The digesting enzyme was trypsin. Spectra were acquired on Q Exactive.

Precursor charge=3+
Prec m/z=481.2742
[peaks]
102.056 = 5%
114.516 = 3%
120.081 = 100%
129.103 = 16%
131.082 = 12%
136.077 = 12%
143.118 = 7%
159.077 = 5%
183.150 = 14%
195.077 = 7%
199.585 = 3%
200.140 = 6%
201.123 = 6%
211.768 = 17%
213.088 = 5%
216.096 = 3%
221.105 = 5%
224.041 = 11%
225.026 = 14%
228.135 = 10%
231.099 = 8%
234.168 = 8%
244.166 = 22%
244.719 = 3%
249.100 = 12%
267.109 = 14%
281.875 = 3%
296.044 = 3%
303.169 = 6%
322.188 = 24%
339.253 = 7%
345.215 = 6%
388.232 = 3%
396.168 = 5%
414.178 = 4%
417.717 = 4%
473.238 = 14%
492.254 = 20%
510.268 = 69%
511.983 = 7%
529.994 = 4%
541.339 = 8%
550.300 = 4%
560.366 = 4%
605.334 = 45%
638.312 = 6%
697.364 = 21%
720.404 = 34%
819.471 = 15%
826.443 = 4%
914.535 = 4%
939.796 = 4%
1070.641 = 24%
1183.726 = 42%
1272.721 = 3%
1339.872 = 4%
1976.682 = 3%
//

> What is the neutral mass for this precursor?
Evaluating 3 × (m/z − 1.00728) gives 1440.801 Da.

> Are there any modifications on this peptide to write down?
Modified: yes (oxidation on M9).

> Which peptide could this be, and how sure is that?
EEIRPLVIM[+15.9949]TPK
Match confidence: 0.99

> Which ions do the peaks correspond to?
510.268 b4-H2O, 605.334 y5, 1183.726 y10, 720.404 b6-H2O, 1070.641 y9, 244.166 y2, 492.254 y4, 129.103 y1-H2O, 819.471 b7-H2O, 541.339 y5-CH4SO, 231.099 a2, 345.215 y3, 303.169 y5++, 102.056 a1, 914.535 y8

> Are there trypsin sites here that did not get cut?
Count: 0.

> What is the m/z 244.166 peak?
The ion y2 accounts for m/z 244.166: the last 2 residues (PK), charge 1+.